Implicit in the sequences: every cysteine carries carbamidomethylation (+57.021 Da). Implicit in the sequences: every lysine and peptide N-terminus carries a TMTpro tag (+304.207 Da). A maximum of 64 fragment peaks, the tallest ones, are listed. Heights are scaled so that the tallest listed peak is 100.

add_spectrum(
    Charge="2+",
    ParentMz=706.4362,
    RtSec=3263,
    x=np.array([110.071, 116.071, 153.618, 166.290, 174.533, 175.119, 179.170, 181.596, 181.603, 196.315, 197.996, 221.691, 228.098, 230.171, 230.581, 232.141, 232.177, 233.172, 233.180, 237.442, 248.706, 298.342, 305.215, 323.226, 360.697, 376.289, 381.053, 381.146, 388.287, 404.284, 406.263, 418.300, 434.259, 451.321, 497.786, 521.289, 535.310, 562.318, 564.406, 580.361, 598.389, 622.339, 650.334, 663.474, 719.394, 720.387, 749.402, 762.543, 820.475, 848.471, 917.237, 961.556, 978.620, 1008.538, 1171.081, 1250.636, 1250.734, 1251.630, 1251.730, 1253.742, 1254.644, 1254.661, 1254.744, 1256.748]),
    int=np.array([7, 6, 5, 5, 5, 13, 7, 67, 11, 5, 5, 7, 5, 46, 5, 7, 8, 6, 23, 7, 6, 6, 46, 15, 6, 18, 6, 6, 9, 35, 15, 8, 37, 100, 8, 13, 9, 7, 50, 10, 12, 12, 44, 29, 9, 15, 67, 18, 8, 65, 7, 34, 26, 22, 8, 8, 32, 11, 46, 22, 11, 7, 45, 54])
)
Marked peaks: y1 (451.321); y2 (564.406); y3 (663.474); y4 (762.543); y6 (978.620); b1 (434.259); b2 (521.289); b3 (650.334); b4 (749.402); b5 (848.471); b6 (961.556); a1 (406.263); a3 (622.339); a5 (820.475); intact tag (305.215)
Candidates:
  ESEVVLK: 99%
PTMs: only the fixed ones | Theoretical neutral mass: 1410.8579 Da | Error: -0.1 ppm | Intensity explained: 44% | From protein: ATP-binding cassette sub-family F member 3 (Abcf3, Q8K268) | Taxon: Mus musculus | Precursor neutral mass: 1410.858 Da

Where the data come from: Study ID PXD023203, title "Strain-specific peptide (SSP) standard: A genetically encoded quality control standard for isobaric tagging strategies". This sample is of Mus musculus origin. The sample: material: liver; mixed channels: liver from 8 mouse strains (129S1/SvImJ, A/J, C57BL/6J, CAST/EiJ, NOD/ShiLtJ, NZO/HlLtJ, PWK/PhJ, WSB/EiJ). The proteins had been digested by trypsin. How were the spectra acquired? On Orbitrap Eclipse, using HCD.